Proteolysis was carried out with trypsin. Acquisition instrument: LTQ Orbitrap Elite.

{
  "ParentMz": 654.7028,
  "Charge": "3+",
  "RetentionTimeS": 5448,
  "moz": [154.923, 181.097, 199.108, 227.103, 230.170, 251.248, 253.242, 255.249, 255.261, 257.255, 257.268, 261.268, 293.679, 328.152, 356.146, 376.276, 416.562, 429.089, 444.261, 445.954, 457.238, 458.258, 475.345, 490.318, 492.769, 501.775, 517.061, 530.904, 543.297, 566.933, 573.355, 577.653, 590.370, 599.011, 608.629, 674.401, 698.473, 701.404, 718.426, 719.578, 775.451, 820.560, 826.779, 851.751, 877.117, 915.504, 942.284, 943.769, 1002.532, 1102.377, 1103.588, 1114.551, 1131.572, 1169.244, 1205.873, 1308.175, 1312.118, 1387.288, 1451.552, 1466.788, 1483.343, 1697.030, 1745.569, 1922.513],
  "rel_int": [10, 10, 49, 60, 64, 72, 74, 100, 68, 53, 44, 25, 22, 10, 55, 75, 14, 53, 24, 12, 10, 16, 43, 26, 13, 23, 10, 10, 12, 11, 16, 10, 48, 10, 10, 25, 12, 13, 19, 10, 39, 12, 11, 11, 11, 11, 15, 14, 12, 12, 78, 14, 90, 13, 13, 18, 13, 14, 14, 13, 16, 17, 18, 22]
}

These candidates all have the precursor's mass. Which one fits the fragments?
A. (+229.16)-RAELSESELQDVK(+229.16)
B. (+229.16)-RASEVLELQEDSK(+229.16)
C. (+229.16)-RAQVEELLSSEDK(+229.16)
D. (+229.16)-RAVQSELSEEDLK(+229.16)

Pick A, (+229.16)-RAELSESELQDVK(+229.16). A count of matched b and y ions gives 10 for A, 1 for B, 1 for C and 1 for D.

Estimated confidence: confident, 99%
Annotation: 376.276 y1 | 475.345 y2 | 590.370 y3 | 718.426 y4 | 293.679 b3²⁺ | 915.504 b6 | 458.258 b6²⁺ | 1002.532 b7 | 501.775 b7²⁺ | 1131.572 b8 | 573.355 y3-NH3 | 701.404 y4-NH3 | 492.769 b7-H2O²⁺ | 1114.551 b8-NH3 | 1103.588 a8 | 230.170 cleaved tag